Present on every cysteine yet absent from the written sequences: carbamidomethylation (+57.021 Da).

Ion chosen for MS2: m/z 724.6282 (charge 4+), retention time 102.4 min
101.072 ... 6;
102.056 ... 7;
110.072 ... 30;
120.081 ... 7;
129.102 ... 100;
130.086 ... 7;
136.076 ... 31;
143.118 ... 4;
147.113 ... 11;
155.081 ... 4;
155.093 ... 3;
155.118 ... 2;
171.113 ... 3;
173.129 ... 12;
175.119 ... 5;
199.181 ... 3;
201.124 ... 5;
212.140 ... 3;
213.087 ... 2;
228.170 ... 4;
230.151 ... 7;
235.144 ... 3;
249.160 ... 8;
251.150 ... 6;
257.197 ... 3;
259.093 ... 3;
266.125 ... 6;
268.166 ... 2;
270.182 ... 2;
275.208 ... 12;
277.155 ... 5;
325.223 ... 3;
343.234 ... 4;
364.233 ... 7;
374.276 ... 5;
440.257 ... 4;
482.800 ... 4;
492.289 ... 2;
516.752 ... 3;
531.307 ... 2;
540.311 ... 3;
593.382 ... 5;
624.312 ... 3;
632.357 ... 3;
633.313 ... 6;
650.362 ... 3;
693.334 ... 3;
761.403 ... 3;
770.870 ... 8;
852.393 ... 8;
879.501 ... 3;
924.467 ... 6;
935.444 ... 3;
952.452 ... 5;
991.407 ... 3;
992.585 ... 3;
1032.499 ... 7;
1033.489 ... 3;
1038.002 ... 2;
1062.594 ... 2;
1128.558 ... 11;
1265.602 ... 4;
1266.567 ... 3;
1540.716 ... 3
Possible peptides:
1. TKLLHQTGLSLYSTSHGFYEEEVKK [very high, 99%]
Modifications: none | Bonds covered: 16 of 24 | From protein: Ethylmalonyl-CoA decarboxylase (ECHDC1, Q9NTX5) | Species: Homo sapiens | Observed mass: 2894.484 Da
Annotation:
101.072,imm. Q
102.056,imm. E
110.072,imm. H
120.081,imm. F
129.102,y1-H2O
130.086,y1-NH3
136.076,imm. Y
143.118,int GL-CO
147.113,y1
171.113,int GL
173.129,int LS-CO
201.124,int LS
212.140,b2-H2O
228.170,int VK
230.151,b2
249.160,int LY-CO
251.150,int LH
257.197,y2-H2O
259.093,int EE
266.125,int HQ
275.208,y2
277.155,int LY
325.223,b3-H2O
343.234,b3
364.233,int LLH
374.276,y3
440.257,b8²⁺
492.289,int LLHQ
531.307,b10-H2O²⁺
540.311,b10²⁺
593.382,b5
624.312,y10-H2O²⁺
632.357,y5
633.313,y10²⁺
761.403,y6
770.870,y13²⁺
852.393,y14²⁺
879.501,b8
924.467,y7
952.452,y16²⁺
992.585,b9
1062.594,b10-NH3
1128.558,y9
1265.602,y10
1540.716,y13

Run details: Organism(s): Homo sapiens. Sample conditions: material: peripheral blood mononuclear cells; treatment: untreated control; extract: cytoplasmic proteins; method: LC-MS/MS, Q Exactive. The protein sample was treated with trypsin for digestion. Fragmentation: HCD.